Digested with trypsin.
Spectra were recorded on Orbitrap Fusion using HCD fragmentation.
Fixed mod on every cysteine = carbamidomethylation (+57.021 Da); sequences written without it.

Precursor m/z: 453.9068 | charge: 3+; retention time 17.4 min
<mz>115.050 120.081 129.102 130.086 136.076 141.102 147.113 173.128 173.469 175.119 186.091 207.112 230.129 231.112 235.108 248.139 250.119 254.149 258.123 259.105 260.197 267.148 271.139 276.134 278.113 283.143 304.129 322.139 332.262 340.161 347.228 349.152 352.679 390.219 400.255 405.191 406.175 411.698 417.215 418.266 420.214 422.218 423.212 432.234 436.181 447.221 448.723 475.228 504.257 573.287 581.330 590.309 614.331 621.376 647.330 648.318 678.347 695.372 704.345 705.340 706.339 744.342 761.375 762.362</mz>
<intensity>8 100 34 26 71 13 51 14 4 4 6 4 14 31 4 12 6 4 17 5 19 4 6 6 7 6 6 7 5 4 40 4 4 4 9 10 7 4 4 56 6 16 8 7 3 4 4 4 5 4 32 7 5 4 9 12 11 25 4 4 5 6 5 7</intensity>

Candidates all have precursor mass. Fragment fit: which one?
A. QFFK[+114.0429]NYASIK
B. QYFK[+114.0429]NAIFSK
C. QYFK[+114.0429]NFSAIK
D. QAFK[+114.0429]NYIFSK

A, that is, QFFK[+114.0429]NYASIK. How many b and y ions does each candidate match? 7 for A, 1 for B, 3 for C and 1 for D.

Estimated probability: 99%
What each peak is: 120.081 immonium F; 129.102 y1-H2O; 130.086 y1-NH3; 136.076 immonium Y; 147.113 y1; 207.112 int(YA-CO); 235.108 int(YA); 248.139 a2; 250.119 int(NY-CO); 258.123 b2-H2O; 259.105 b2-NH3; 260.197 y2; 276.134 b2; 278.113 int(NY); 304.129 int(YAS-H2O); 322.139 int(YAS); 347.228 y3; 349.152 int(NYA); 400.255 y4-H2O; 405.191 b3-H2O; 406.175 b3-NH3; 418.266 y4; 436.181 int(NYAS); 504.257 int(FK[+114.0429]N); 581.330 y5; 647.330 b4-H2O; 648.318 b4-NH3; 678.347 y6-NH3; 695.372 y6; 761.375 b5-H2O; 762.362 b5-NH3